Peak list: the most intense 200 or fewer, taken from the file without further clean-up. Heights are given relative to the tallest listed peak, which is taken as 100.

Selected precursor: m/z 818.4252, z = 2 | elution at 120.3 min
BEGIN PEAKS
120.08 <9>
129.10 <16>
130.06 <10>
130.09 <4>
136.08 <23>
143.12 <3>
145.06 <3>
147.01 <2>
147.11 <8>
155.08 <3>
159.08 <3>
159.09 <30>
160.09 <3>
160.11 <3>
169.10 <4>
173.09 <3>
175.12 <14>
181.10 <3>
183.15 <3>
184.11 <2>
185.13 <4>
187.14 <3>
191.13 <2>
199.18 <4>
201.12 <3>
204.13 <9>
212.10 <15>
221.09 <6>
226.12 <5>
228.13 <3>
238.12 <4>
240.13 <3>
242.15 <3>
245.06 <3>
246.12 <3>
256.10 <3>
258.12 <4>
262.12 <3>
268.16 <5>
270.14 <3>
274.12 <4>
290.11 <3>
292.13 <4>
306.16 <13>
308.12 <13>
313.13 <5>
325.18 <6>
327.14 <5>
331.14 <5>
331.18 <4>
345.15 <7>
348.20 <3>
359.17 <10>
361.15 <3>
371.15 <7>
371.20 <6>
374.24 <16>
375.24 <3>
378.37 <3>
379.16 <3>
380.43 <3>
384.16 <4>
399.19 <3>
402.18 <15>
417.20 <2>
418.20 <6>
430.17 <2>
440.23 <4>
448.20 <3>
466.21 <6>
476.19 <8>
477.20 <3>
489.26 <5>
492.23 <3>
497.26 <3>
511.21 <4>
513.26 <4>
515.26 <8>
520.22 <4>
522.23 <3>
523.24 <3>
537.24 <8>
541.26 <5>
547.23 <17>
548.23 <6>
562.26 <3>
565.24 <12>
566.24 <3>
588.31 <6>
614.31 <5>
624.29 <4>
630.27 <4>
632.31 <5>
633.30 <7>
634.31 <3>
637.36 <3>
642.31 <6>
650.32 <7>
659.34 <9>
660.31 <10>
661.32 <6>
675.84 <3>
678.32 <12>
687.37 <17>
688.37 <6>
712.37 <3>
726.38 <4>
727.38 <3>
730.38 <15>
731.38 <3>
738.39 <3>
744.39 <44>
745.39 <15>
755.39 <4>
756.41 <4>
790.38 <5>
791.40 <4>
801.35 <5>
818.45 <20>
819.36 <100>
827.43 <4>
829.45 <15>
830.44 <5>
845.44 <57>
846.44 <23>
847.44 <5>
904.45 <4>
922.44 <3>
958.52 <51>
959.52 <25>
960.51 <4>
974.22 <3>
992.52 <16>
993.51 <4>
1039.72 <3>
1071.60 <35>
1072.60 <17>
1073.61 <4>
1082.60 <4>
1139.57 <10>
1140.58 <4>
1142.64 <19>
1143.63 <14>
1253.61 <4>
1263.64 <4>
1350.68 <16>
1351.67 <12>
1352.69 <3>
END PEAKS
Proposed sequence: YGSWAIITGPTDGIGK
P(correct): 99%
Theoretical neutral mass: 1634.8304 Da | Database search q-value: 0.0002 | Stretches of unproven order: Y1-G2, P10-T11, G13-I14
Peak identities: 845.44 y9; 958.52 y10; 744.39 y8; 1071.60 y11; 159.09 immonium W; 959.52 y10 isotope; 846.44 y9 isotope; 136.08 immonium Y; 1142.64 y12; 547.23 b5-H2O; 1072.60 y11 isotope; 687.37 y7; 374.24 y4; 129.10 y1-H2O; 402.18 int. GSWA; 745.39 y8 isotope; 1143.63 y12 isotope; 308.12 b3; 678.32 b6; 565.24 b5; 660.31 b6-H2O; 204.13 y2; 147.11 y1; 537.24 a5; 476.19 b4-H2O; 345.15 int. SWA; 371.15 int. GPTD; 688.37 y7 isotope; 221.09 b2; 661.32 b6-H2O isotope; 548.23 b5-H2O isotope; 489.26 y5; 313.13 int. GSW-H2O; 541.26 int. PTDGIG; 331.14 int. GSW; 130.09 y1-NH3; 185.13 int. AI; 274.12 int. SW; 258.12 int. WA; 827.43 y9-H2O; 791.40 b7; 726.38 y8-H2O; 960.51 y10 2nd isotope; 1073.61 y11 2nd isotope; 155.08 int. GP; 727.38 y8-H2O isotope; 256.10 int. SW-H2O; 290.11 b3-H2O; 160.09 immonium W isotope; 145.06 int. GS; 228.13 int. GIG; 566.24 b5 isotope; 246.12 int. SW-CO

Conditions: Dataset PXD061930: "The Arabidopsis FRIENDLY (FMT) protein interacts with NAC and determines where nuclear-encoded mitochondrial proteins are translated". The material is from Arabidopsis thaliana. Sample conditions: material: seedlings; time: 8 days growth, 6 h biotin labelling; medium: liquid medium; extract: streptavidin-purified biotinylated proteins, on-bead trypsin digest. Peptides were generated by digestion with trypsin. Measured on Q Exactive Plus.